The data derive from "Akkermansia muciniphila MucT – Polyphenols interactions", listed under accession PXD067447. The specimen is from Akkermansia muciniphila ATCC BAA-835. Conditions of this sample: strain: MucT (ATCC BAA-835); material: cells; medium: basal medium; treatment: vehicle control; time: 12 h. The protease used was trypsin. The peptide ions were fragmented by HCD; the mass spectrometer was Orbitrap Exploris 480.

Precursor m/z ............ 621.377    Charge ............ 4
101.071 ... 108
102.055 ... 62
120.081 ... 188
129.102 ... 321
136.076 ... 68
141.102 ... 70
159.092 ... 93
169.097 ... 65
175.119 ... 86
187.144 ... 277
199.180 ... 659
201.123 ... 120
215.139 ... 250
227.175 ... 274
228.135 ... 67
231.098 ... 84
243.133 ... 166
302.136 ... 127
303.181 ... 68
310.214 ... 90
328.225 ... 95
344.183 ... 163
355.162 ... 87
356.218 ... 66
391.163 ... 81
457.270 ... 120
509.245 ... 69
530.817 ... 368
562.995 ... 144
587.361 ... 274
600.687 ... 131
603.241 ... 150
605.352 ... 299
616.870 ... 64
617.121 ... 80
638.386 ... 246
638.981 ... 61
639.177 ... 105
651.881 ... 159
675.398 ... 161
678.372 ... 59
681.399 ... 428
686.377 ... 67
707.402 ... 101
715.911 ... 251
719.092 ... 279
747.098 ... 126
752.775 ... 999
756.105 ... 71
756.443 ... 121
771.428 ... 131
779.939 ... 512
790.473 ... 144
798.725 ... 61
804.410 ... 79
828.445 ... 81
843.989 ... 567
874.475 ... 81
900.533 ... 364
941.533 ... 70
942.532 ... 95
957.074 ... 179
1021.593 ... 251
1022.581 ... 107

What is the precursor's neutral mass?
Result 2481.479 Da; calc: (m/z − 1.00728) × 4.

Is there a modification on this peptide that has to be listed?
None.

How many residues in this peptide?
A total of 21 residues.

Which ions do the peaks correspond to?
101.071 (Imm-Q); 102.055 (Imm-E); 120.081 (Imm-F); 175.119 (y_1); 187.144 (LT-CO internal); 199.180 (a_2); 215.139 (LT internal); 227.175 (b_2); 243.133 (LE internal); 310.214 (b_3-H2O); 328.225 (b_3); 344.183 (TLE internal); 356.218 (LEL internal); 457.270 (LTLE internal); 530.817 (y_9^2); 562.995 (y_14^3); 587.361 (y_10^2); 600.687 (y_15^3); 616.870 (prec-H2O^4); 617.121 (prec-NH3^4); 638.386 (y_16^3); 651.881 (y_11^2); 681.399 (y_17^3); 707.402 (y_12-NH3^2); 715.911 (y_12^2); 719.092 (y_18^3); 752.775 (y_19^3); 771.428 (y_13-NH3^2); 779.939 (y_13^2); 790.473 (y_20^3); 843.989 (y_14^2); 900.533 (y_15^2); 957.074 (y_16^2); 1021.593 (y_17^2)

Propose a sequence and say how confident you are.
LLTLELLKQQELPGRTLIFTR
Confidence: 99%

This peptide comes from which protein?
DEAD-box ATP-dependent RNA helicase RhpA (Amuc_0015, B2UL73), residues 237 to 257.

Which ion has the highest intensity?
m/z 752.775 corresponds to y_19^3, i.e. the last 19 residues (TLELLKQQELPGRTLIFTR), charge 3+.

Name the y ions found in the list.
y1, y9, y10, y11, y12, y13, y14, y15, y16, y17, y18, y19 and y20.